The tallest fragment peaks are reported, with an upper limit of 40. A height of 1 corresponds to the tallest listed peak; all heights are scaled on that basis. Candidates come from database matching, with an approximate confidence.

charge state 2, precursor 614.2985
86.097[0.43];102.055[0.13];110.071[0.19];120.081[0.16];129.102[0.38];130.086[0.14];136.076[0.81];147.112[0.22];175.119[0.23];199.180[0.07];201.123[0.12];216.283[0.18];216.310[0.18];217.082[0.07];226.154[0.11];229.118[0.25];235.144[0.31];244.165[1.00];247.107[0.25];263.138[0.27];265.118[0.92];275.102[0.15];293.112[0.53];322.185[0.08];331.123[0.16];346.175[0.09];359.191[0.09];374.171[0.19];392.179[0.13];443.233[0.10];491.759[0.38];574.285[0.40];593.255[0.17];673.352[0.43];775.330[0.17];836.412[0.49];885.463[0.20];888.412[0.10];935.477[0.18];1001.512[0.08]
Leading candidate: EYVYVSQDPK (confidence 0.99)
PTMs: none | Formula: C56H82N12O19 | Calculated mass: 1226.5819 Da | Error: +0.4 ppm | Bond coverage: 7 of 9 | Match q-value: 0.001 | Precursor neutral mass: 1226.582 Da | Residues the ladder does not order: E1-Y2, S6-Q7
Peak labels:
102.055 → a(1)
129.102 → y(1)-H2O
130.086 → y(1)-NH3
136.076 → immonium Y
147.112 → y(1)
226.154 → y(2)-H2O
235.144 → internal-YV-CO
244.165 → y(2)
263.138 → internal-YV
265.118 → a(2)
275.102 → b(2)-H2O
293.112 → b(2)
331.123 → internal-SQD
359.191 → y(3)
374.171 → b(3)-H2O
392.179 → b(3)
574.285 → y(5)
673.352 → y(6)
836.412 → y(7)
935.477 → y(8)

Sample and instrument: Protein cleavage by trypsin. The fragmentation method was HCD, and the measurements were made on Q Exactive HF-X.